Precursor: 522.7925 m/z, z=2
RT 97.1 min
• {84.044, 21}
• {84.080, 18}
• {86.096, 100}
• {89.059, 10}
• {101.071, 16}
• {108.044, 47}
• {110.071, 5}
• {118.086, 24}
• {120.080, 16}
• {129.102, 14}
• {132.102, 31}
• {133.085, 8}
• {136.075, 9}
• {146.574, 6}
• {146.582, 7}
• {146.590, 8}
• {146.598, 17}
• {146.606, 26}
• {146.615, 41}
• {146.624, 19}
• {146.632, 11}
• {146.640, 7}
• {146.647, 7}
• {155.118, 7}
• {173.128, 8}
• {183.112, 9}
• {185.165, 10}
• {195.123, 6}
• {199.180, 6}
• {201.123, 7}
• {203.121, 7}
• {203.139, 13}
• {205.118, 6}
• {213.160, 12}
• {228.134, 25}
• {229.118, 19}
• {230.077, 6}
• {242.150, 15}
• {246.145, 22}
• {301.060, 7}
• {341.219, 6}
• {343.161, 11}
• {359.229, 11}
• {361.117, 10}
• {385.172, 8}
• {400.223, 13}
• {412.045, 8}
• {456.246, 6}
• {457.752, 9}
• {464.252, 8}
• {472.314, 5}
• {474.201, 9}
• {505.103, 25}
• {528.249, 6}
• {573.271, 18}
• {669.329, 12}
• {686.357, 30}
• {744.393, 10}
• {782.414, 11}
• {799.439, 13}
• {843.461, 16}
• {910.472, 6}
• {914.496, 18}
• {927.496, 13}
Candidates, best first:
  LMEAQLLQV, fair, 80%
  VMDNLLIQV, speculative, 5%
More than one peptide fits the precursor and some of the fragments.
Measured neutral mass: 1043.570 Da
Annotated peaks (first sequence):
y1 118.086
y2 246.145
y3 359.229
y4 472.314
b5 573.271
b6 686.357
b7 799.439
b8 927.496
y2-H2O 228.134
y2-NH3 229.118
y3-H2O 341.219
b6-NH3 669.329
b7-NH3 782.414
b8-NH3 910.472
Imm-E-H2O 84.044
Imm-L/I 86.096
Imm-Q 101.071

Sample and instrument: Organism(s): Homo sapiens. The peptides went into the measurement without being digested by a protease. Acquisition details: instrument Orbitrap Fusion, fragmentation HCD.